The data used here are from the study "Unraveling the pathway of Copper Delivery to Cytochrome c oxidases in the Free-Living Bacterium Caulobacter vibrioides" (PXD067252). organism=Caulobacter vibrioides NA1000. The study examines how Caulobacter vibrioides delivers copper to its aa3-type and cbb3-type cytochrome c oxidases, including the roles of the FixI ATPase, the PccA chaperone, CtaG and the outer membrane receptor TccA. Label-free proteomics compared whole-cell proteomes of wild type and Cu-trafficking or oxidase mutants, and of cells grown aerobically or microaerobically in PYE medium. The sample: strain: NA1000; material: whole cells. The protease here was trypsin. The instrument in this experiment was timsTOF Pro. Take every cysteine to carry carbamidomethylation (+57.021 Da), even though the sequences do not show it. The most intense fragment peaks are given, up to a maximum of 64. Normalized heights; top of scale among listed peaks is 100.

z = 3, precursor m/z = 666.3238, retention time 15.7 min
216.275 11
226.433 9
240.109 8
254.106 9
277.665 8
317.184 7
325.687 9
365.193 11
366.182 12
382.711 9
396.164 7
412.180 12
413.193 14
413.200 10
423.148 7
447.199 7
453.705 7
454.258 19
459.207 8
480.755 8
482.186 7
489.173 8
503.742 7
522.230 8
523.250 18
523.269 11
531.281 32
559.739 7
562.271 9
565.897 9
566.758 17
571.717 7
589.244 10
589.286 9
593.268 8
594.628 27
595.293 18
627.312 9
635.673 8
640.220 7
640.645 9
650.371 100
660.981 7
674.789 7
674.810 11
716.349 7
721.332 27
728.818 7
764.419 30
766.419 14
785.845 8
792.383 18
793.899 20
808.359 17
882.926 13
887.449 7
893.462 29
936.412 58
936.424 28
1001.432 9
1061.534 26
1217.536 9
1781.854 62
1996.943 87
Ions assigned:
- y4, 454.258
- y6 +PV, 650.371
- y6^2, 325.687
- y7 +N, 764.419
- y7^2, 382.711
- y8 +E, 893.462
- y10 +PA, 1061.534
- y10^2, 531.281
- y14^2, 792.383
- y15^3 +T, 562.271
- y16 +P, 1781.854
- y16^3, 594.628
- b7, 808.359
- b8 +Q, 936.412
- y16-17^2, 882.926
- b7-17^2, 396.164
- precursor, 1996.943
- int PAEN, 412.180
- int PTHQE, 593.268
Peptide: SQPTHQEQPAENPVHAAR
Posterior probability: 90%
PTMs: none; Chemical formula: C83H129N29O29; Theoretical neutral mass: 1995.9511 Da; Precursor error: -0.8 ppm; Matched intensity: 55%; Backbone bonds with an ion: 9 of 17; Protein's organism: Caulobacter vibrioides